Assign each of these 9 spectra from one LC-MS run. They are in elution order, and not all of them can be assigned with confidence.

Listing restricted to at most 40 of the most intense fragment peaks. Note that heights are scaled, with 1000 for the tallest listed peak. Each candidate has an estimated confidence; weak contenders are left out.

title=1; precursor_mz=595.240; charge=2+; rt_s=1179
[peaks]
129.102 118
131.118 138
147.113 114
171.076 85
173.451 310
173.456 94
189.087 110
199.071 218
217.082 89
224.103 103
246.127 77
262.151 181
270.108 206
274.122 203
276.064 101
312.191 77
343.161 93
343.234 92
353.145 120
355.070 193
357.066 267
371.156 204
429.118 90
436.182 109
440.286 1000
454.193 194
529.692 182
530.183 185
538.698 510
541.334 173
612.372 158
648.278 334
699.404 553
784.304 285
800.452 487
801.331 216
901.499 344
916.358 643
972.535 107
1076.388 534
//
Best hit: IC[+57.0215]DH[+15.9949]PC[+57.0215]ESR - high
PTMs: carbamidomethylation on C2, oxidation on H4 and carbamidomethylation on C6 | Calculated mass: 1188.4652 Da | Explained intensity: 37% | Neutral mass: 1188.465 Da | Residues whose order the peaks leave open: P5-E7, S8-R9
Fragment assignments: y7 (916.358); y8 (1076.388); y8++ (538.698); y5 (648.278); y6-NH3 (784.304); y6 (801.331); b2 (274.122); y8-NH3++ (530.183); y8-H2O++ (529.692); y2 (262.151); internal C[+57.0215]DH[+15.9949] (429.118); a2 (246.127)

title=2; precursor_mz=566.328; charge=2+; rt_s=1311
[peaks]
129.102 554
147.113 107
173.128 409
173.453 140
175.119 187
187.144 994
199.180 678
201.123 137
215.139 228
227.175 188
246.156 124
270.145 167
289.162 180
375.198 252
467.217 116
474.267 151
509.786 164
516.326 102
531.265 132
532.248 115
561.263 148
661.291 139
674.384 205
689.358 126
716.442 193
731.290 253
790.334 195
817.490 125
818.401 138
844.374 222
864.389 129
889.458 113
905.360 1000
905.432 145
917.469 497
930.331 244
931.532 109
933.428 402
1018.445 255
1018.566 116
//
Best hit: ISNTSLK[+57.0215]VGR - low
Neutral mass: 1130.641 Da
Fragment assignments: a2 (173.128); y6 (716.442); y1 (175.119); y9++ (509.786); b2 (201.123); y7 (817.490); y9 (1018.566); y8 (931.532); y4 (516.326)

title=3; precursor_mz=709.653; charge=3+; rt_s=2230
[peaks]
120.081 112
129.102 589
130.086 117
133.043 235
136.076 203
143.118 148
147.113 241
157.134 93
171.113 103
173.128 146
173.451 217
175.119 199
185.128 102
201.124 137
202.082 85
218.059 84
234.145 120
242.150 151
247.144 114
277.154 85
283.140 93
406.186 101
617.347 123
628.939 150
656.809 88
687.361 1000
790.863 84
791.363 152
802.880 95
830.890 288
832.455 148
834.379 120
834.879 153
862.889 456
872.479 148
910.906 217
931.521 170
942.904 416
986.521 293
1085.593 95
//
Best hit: AGIC[+57.0215]GSC[+57.0215]GMM[+15.9949]VNGKPALAC[+57.0215]R isolated at M+1 - low; else AGIC[+57.0215]GSC[+57.0215]GM[+15.9949]MVNGKPALAC[+57.0215]R isolated at M+1 - low
The doubt is over which residue is modified.
Neutral mass: 2125.937 Da (M+1 peak)
Fragment assignments (best match): y6 (687.361); y16++ (862.889); y17++ (942.904); y9 (986.521); y16-CH4SO++ (830.890); C(cam) immonium (133.043); y17-CH4SO++ (910.906); y1 (175.119); y15++ iso1 (834.879); y14++ iso1 (791.363); b3 (242.150); y17+++ (628.939); y8 (872.479); y15++ (834.379); y3 (406.186); y10 (1085.593); y14++ (790.863)

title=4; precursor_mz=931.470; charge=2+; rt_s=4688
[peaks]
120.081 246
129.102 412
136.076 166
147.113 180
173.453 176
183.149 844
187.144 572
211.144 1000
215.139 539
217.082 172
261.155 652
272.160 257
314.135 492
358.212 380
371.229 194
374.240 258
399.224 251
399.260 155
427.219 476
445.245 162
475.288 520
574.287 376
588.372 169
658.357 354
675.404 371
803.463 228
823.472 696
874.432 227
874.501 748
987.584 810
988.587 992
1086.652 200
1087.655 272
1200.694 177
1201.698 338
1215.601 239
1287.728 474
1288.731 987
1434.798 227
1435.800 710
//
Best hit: TIVDAFGSGEGWDKPIGL - low
Neutral mass: 1860.925 Da
Fragment assignments: a2 (187.144); b2 (215.139); F immonium (120.081); y12 (1215.601); y4 (399.260)

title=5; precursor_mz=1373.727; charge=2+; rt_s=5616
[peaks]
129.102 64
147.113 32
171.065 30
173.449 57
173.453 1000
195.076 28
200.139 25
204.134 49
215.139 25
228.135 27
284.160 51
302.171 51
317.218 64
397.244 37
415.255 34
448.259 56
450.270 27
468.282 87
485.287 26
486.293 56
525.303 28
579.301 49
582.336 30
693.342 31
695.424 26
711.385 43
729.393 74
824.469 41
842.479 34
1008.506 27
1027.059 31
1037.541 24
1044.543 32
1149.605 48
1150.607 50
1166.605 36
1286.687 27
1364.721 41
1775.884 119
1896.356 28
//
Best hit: SLTIAWGIKPIMNIEASNLNMMLGK isolated at M+1 - very high
PTMs: none | Calculated mass: 2744.4427 Da | Explained intensity: 43% | Neutral mass: 2745.439 Da (M+1 peak) | Residues whose order the peaks leave open: S1-T3, P10-L19
Fragment assignments: y16 (1775.884); b5-H2O (468.282); b7 (729.393); y1-H2O (129.102); y3 (317.218); y4 (448.259); b5 (486.293); b3 (302.171); b3-H2O (284.160); y2 (204.134); y5 (579.301); b21++ (1149.605); b7-H2O (711.385); b8-H2O (824.469); precursor-NH3++ (1364.721); b4-H2O (397.244); b8 (842.479); b4 (415.255); y1 (147.113); y6 (693.342); b19++ (1027.059); internal WGIK (485.287); y19++ (1037.541)

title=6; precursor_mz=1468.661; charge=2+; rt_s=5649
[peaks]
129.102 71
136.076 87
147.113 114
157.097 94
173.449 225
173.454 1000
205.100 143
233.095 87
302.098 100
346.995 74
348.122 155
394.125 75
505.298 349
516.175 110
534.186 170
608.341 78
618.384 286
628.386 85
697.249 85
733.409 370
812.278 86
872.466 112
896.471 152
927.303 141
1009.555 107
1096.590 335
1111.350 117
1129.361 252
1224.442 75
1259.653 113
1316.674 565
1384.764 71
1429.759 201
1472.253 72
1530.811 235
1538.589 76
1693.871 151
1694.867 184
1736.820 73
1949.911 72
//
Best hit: TMDADYDDSDIYTLGYSLYDLGTLSK isolated at M+1 - very high
PTMs: none | Calculated mass: 2934.3005 Da | Explained intensity: 71% | Neutral mass: 2935.307 Da (M+1 peak) | Residues whose order the peaks leave open: T1-M2, A4-D5, S9-D10, G22-S25
Fragment assignments: y12 (1316.674); y7 (733.409); y5 (505.298); y10 (1096.590); y6 (618.384); b10 (1129.361); y14 (1530.811); y13 (1429.759); y15 iso1 (1694.867); b5 (534.186); b3 (348.122); y8 (896.471); y15 (1693.871); a2 (205.100); b8 (927.303); b10-H2O (1111.350); y1 (147.113); y11 (1259.653); b5-H2O (516.175); y9 (1009.555); internal DAD (302.098); b2 (233.095); Y immonium (136.076); b7 (812.278); b6 (697.249); internal DYD (394.125); b11-H2O (1224.442); y1-H2O (129.102)

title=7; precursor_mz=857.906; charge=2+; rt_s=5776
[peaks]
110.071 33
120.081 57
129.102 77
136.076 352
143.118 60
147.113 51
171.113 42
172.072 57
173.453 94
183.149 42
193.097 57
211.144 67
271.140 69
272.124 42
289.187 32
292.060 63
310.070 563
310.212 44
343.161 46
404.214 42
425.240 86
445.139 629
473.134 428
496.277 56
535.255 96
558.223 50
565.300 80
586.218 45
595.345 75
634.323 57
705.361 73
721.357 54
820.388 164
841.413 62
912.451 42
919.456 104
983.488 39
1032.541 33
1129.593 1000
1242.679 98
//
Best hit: C[+47.9847]TGYIPLVDAVMDAAK - high
PTMs: trioxidation on C1 | Calculated mass: 1713.7954 Da | Explained intensity: 87% | Neutral mass: 1713.797 Da | Residues whose order the peaks leave open: C1-G3
Fragment assignments: y11 (1129.593); a4 (445.139); b3 (310.070); b4 (473.134); Y immonium (136.076); y8 (820.388); y9 (919.456); y12 (1242.679); y5 (535.255); internal PLVD (425.240); y11++ (565.300); y1-H2O (129.102); internal PLVDAV (595.345); y7 (705.361); internal IP (211.144); b3-H2O (292.060); internal AV-CO (143.118); y6 (634.323); internal PLVDA (496.277); y1 (147.113); a5 (558.223); b5 (586.218); internal PLV (310.212); internal AV (171.113); y4 (404.214); internal IP-CO (183.149); y10 (1032.541); y3 (289.187)

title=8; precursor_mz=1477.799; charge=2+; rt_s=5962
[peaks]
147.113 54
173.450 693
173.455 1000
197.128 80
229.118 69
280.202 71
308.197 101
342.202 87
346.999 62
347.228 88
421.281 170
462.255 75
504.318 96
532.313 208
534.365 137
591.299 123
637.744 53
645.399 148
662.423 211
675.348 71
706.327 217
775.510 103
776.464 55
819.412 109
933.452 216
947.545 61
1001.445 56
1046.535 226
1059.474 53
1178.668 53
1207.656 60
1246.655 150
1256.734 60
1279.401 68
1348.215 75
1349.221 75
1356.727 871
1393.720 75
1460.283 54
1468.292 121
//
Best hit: QLPPLLIQNSNASALFSIINIDEDSLK isolated at M+1 - very high
PTMs: none | Calculated mass: 2952.5808 Da | Explained intensity: 56% | Neutral mass: 2953.583 Da (M+1 peak) | Residues whose order the peaks leave open: Q1-L2, P3-L6, Q8-L15, S17-I18, S25-L26
Fragment assignments: y25++ (1356.727); y9 (1046.535); y6 (706.327); y8 (933.452); b6 (662.423); b5-NH3 (532.313); internal LPPL (421.281); y11 (1246.655); b6-NH3 (645.399); internal PPLLI (534.365); y5 (591.299); precursor-H2O++ (1468.292); y7 (819.412); b7 (775.510); internal LPP (308.197); y3 (347.228); y12 (1393.720); y4 (462.255); y25-NH3++ (1348.215); internal ID (229.118); y1 (147.113)

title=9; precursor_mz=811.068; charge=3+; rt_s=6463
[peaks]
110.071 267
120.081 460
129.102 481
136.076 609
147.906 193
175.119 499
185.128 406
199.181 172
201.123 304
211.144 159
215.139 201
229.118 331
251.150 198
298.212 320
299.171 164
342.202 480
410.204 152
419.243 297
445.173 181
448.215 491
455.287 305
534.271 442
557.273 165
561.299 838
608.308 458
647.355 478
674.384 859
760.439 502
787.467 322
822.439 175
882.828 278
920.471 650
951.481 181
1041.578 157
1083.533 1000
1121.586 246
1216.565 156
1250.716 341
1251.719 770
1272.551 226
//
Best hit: ELGQFPSPFGSSIYC[+57.0215]LIDMLR isolated at M+1 - high
PTMs: carbamidomethylation on C15 | Calculated mass: 2429.1759 Da | Explained intensity: 42% | Neutral mass: 2430.182 Da (M+1 peak) | Residues whose order the peaks leave open: E1-I13, M19-L20
Fragment assignments: y8 (1083.533); y7 (920.471); Y immonium (136.076); y6 (760.439); y1 (175.119); internal LID (342.202); y5 (647.355); F immonium (120.081); y4 (534.271); y3 (419.243); a2 (215.139); b5-H2O (557.273); internal LGQ (299.171); b12-H2O (1216.565); b4-H2O (410.204)

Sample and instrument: Organisms in this study: Sulfurospirillum multivorans and Sulfurospirillum cavolei NBRC 109482. Protease used: trypsin. Mass spectrometer Orbitrap Fusion, fragmentation HCD.